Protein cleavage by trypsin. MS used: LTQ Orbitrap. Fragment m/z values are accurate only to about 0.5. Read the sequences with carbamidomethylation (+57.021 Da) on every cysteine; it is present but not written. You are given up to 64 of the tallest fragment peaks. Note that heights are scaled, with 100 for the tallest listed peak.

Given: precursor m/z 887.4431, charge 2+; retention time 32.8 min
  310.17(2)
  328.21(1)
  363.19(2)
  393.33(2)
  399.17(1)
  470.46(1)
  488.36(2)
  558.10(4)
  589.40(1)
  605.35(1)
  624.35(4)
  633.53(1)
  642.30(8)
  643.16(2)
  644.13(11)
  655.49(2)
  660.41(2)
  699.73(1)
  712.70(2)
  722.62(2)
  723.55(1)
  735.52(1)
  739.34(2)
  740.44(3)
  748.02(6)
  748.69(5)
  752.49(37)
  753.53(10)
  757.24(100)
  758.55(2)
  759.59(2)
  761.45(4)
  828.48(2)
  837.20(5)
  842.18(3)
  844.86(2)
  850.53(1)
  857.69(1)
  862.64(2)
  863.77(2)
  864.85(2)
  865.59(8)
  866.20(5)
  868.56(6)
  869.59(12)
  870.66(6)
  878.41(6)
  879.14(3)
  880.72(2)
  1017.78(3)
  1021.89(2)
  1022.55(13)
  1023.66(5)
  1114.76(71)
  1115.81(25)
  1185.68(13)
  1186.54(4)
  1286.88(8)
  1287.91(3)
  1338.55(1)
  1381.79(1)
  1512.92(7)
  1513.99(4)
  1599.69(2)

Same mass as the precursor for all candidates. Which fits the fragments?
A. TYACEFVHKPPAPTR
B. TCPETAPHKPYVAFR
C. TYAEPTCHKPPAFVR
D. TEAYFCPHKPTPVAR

B, which is TCPETAPHKPYVAFR. b and y ions with a match: 2 for A, 20 for B, 6 for C and 4 for D.

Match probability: 99%
Ion assignments: y3 at 393.33; b4 at 488.36; y9 2+ at 558.10; b6-H2O at 642.30; b6-H2O 13C at 643.16; y11 2+ at 644.13; b7-H2O at 739.34; y13-H2O 2+ at 748.02; y6 at 752.49; y6 13C at 753.53; y13 2+ at 757.24; y14 2+ at 837.20; y7-H2O at 862.64; precursor-H2O 2+ at 878.41; y7 at 880.72; y8 at 1017.78; b9 at 1022.55; b9 13C at 1023.66; y9 at 1114.76; y9 13C at 1115.81; y10 at 1185.68; y10 13C at 1186.54; y11 at 1286.88; y11 13C at 1287.91; y13 at 1512.92; y13 13C at 1513.99